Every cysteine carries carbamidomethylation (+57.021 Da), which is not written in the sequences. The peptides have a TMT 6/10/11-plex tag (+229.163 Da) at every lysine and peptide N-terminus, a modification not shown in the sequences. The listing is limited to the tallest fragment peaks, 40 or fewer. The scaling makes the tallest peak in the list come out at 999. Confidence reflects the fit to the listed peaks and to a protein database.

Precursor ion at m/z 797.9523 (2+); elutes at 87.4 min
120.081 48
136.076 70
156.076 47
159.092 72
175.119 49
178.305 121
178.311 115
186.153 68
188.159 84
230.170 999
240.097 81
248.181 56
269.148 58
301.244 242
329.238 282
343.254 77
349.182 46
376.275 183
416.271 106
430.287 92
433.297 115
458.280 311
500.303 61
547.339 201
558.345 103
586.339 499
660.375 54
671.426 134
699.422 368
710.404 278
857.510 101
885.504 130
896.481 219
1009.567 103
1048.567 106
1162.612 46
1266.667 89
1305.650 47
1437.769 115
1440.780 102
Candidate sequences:
1. VEQLWYNGK	confident
PTMs: only the fixed ones | Theoretical neutral mass: 1593.8921 Da | Precursor error: -1.3 ppm | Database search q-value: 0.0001 | Protein: Diamine oxidase [copper-containing] (Aoc1, Q8JZQ5) | Location: 233-241 | Species: Mus musculus | Precursor neutral mass: 1593.890 Da
Peak identities:
| m/z | ion |
|---|---|
| 136.076 | imm Y |
| 159.092 | imm W |
| 230.170 | whole tag |
| 301.244 | a1 |
| 329.238 | b1 |
| 376.275 | y1 |
| 416.271 | y2-NH3 |
| 430.287 | a2 |
| 433.297 | y2 |
| 458.280 | b2 |
| 547.339 | y3 |
| 558.345 | a3 |
| 586.339 | b3 |
| 671.426 | a4 |
| 699.422 | b4 |
| 710.404 | y4 |
| 857.510 | a5 |
| 885.504 | b5 |
| 896.481 | y5 |
| 1009.567 | y6 |
| 1048.567 | b6 |
| 1162.612 | b7 |
| 1266.667 | y8 |

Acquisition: Taxonomy: Mus musculus. Conditions of this sample: material: jejunal tissue. The peptides come from proteins digested with trypsin. Run on Orbitrap Fusion Lumos, fragmented with HCD.